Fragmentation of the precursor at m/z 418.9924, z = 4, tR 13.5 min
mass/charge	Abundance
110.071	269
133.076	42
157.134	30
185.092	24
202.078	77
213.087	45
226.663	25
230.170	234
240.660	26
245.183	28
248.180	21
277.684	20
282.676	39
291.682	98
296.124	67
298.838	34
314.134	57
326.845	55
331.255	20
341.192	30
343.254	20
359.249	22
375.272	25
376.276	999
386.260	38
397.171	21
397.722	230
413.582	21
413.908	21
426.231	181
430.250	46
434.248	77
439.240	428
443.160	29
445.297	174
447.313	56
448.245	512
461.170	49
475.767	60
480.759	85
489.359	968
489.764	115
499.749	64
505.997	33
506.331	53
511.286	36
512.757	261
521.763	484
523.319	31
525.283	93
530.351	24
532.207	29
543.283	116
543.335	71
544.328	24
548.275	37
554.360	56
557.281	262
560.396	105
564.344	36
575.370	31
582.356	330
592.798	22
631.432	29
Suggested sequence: SK(tmt)HPDTM(ox)AAIK(tmt) - 99%
Elemental formula: C67[13C]8H127N17[15N]2O21S
Theoretical neutral mass: 1671.9384 Da
Explained intensity: 77%
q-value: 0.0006
Measured neutral mass: 1671.940 Da
Fragment annotation: 110.071: H immonium, 185.092: internal PD-28, 213.087: internal PD, 230.170: cleaved tag, 245.183: y2(2+), 282.676: b3-18(2+), 291.682: b3(2+), 296.124: internal PDT-18, 314.134: internal PDT, 359.249: y1-17, 376.276: y1, 397.722: b5(2+), 439.240: b6-18(2+), 445.297: b2, 448.245: b6(2+), 461.170: internal PDTM(ox), 489.359: y2, 512.757: b7-18(2+), 521.763: b7(2+), 532.207: internal PDTM(ox)A, 548.275: b8-18(2+), 554.360: a3, 557.281: b8(2+), 560.396: y3, 564.344: b3-18, 582.356: b3, 592.798: b9(2+), 631.432: y4

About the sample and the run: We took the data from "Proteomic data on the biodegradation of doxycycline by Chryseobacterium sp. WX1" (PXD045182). The sample comes from Chryseobacterium sp. P567. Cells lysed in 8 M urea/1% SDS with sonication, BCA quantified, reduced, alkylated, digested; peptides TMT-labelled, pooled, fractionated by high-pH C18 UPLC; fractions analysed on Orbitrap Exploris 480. Sample details: strain: WX1; material: cells; time: 24 h; medium: doxycycline degradation medium. The peptides come from proteins digested with trypsin. Precursors were fragmented using HCD; instrument: Orbitrap Exploris 480.